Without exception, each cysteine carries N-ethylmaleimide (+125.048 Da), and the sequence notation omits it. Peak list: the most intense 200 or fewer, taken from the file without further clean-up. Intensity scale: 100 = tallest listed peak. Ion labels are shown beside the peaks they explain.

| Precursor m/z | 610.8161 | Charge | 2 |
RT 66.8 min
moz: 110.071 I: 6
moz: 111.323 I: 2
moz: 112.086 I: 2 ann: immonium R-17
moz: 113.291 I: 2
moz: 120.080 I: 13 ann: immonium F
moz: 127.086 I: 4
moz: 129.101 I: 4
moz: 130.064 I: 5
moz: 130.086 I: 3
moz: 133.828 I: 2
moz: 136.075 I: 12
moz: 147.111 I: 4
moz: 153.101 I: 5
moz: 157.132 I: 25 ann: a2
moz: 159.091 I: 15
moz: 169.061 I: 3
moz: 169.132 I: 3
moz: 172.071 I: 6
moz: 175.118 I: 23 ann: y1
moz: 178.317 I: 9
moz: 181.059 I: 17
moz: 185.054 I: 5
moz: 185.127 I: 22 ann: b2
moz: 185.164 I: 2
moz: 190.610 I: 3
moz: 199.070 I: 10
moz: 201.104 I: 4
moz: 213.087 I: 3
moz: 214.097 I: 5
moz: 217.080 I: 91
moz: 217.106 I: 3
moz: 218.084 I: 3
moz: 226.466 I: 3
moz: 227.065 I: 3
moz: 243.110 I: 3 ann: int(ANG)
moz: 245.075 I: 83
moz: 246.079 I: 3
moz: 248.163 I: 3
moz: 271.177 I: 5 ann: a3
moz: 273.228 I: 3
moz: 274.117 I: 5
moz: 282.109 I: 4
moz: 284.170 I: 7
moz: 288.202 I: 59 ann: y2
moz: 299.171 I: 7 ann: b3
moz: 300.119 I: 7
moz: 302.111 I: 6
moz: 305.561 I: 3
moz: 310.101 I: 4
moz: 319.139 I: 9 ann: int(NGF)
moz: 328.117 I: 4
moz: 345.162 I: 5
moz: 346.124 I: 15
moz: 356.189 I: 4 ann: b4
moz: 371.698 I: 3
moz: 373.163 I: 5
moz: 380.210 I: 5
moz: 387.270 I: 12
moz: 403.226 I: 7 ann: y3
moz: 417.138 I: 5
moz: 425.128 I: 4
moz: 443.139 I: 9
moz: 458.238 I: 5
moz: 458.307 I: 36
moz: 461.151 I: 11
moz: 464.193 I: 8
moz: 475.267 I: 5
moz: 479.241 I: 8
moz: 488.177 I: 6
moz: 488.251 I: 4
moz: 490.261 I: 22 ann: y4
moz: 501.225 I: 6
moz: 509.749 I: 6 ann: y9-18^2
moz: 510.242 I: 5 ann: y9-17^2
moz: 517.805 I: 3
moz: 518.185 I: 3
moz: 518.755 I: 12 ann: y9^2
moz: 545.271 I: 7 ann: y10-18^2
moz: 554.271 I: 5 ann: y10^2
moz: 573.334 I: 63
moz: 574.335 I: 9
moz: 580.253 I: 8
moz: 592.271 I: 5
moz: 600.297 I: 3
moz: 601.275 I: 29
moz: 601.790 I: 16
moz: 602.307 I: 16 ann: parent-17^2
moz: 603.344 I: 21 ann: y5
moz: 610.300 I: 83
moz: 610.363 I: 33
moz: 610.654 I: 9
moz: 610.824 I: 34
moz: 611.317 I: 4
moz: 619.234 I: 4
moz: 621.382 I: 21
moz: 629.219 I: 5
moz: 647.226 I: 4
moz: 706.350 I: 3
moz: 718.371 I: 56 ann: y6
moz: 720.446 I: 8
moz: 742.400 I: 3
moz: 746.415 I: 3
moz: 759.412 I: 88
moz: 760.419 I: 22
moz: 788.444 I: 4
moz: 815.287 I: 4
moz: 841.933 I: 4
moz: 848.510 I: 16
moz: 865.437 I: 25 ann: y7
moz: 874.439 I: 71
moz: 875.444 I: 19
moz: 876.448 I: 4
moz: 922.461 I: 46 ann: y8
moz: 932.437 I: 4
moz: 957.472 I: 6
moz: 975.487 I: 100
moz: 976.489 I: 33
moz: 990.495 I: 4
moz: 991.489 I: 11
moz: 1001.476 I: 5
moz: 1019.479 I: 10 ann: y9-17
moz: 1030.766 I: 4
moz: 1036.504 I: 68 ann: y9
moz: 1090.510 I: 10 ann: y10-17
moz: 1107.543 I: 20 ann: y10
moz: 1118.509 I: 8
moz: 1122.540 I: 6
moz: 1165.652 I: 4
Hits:
* LANGFDLSDLR (confident, 99%)
PTMs: none
Monoisotopic mass: 1219.6197 Da
Precursor error: -1.7 ppm
Matched intensity: 28%
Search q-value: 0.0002
Protein: Putative ubiquitin-protein ligase (FGENESH: predicted gene_2.282, A0A0K3C9C9)
Measured neutral mass: 1219.618 Da
Apparently also in the isolation window: DETDWDAVLR/2 at m/z 610.28, with b2 245.075, b3 346.124, y3 387.270, y4 458.307, b4 461.151, y5 573.334, b5 647.226, y6 759.412, y7 874.439, y8 975.487

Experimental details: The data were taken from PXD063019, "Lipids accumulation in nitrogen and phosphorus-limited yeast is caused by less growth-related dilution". Organisms in this study: Yarrowia lipolytica and Rhodotorula toruloides. Conditions of this sample: strain: IFO0880; material: cells; method: label-free data-dependent acquisition, Orbitrap Fusion Lumos. The peptides result from digestion with trypsin. Fragmentation: HCD.